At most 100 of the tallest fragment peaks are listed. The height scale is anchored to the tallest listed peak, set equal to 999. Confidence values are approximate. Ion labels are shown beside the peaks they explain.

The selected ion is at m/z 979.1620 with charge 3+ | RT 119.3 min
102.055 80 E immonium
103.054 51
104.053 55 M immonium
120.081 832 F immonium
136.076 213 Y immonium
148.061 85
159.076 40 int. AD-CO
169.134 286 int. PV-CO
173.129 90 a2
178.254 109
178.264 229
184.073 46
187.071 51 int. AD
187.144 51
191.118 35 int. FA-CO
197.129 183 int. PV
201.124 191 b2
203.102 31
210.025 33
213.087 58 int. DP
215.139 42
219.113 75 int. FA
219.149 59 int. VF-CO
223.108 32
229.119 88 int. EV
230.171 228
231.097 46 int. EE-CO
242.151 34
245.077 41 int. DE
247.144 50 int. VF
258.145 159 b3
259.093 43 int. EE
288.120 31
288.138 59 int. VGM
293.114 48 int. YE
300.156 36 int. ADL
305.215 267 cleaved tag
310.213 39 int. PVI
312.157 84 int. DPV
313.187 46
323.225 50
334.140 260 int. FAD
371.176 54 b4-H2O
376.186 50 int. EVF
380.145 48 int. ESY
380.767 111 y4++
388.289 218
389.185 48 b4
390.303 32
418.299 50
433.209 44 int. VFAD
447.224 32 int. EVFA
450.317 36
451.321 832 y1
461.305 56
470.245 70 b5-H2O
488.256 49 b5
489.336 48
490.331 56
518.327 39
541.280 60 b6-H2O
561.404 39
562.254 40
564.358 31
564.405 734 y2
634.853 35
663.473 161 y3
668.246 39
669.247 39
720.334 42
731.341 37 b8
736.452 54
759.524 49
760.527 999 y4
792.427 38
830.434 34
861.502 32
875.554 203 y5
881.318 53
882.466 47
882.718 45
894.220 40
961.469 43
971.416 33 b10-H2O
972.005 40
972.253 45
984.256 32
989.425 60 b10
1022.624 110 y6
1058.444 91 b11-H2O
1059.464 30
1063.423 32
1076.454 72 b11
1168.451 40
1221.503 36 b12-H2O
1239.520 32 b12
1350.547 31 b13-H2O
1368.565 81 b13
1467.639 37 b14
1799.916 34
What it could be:
  TVGMVAGDEESYEVFADLFDPVIK[+304.2071] 99%
Precursor error: +3.7 ppm; Cleavages seen: 16 of 23; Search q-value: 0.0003; Species: Mus musculus; Observed mass: 2934.464 Da

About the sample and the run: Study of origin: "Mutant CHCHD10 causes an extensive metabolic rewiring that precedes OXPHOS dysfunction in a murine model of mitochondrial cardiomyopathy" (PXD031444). Species: Mus musculus. Recorded for this sample: material: heart. Proteolytic enzyme: trypsin. Instrument and fragmentation method: Orbitrap Fusion Lumos, HCD.